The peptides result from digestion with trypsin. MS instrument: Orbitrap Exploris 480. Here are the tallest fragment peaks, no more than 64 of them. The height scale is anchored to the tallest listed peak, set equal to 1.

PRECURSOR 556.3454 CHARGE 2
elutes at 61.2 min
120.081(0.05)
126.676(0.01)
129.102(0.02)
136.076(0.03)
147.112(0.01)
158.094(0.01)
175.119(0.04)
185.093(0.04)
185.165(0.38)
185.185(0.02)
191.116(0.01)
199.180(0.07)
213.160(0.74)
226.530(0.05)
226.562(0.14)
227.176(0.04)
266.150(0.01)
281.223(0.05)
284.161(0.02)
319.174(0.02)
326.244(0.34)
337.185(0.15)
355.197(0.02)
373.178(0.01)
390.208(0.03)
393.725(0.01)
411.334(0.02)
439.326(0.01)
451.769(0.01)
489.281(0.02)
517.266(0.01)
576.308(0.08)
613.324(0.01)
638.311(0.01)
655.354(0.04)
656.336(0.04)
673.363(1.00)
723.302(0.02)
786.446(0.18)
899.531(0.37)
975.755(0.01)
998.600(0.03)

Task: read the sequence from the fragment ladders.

For the precursor at m/z 556.3454 in charge state 2+, the neutral mass is 1110.676 Da.

y ladder from the C-terminus, baseline water + proton = 19.018:
y1 175.119: +156.101 = R
y3 319.174: +144.055 = a gap that fits G + S (order open)
y4 390.208: +71.034 = A
y5 489.281: +99.073 = V
y6 576.308: +87.027 = S
y7 673.363: +97.055 = P
y8 786.446: +113.083 = L/I
y9 899.531: +113.085 = L/I
y10 998.600: +99.069 = V
What is left from the last y ion to MH+: 113.08 = L/I

Reading the b ions from the N-terminus, with a proton (1.007) as the start:
b2 213.160: +212.153 = a gap that fits L/I + V (order open)
b3 326.244: +113.084 = L/I
b4 439.326: +113.082 = L/I

Together the steps give LVLLPSVA<144.055>R, with each open stretch written as its mass. Mass does not tell L from I, so L stands for either.

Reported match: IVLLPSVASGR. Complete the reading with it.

- SG: calculated 144.053, observed 144.055
The peptide's calculated mass is 1110.676 Da.

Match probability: 99%
Fragment matches:
| m/z | ion |
|---|---|
| 175.119 | y1 |
| 319.174 | y3 |
| 390.208 | y4 |
| 489.281 | y5 |
| 576.308 | y6 |
| 673.363 | y7 |
| 337.185 | y7 2+ |
| 786.446 | y8 |
| 393.725 | y8 2+ |
| 899.531 | y9 |
| 998.600 | y10 |
| 213.160 | b2 |
| 326.244 | b3 |
| 439.326 | b4 |
| 158.094 | y1-NH3 |
| 373.178 | y4-NH3 |
| 655.354 | y7-H2O |
| 656.336 | y7-NH3 |
| 185.165 | a2 |
| 411.334 | a4 |
| 185.093 | internal PS |
| 199.180 | internal LL-CO |
| 227.176 | internal LL |
| 266.150 | internal PSV-H2O |
| 284.161 | internal PSV |
| 355.197 | internal PSVA |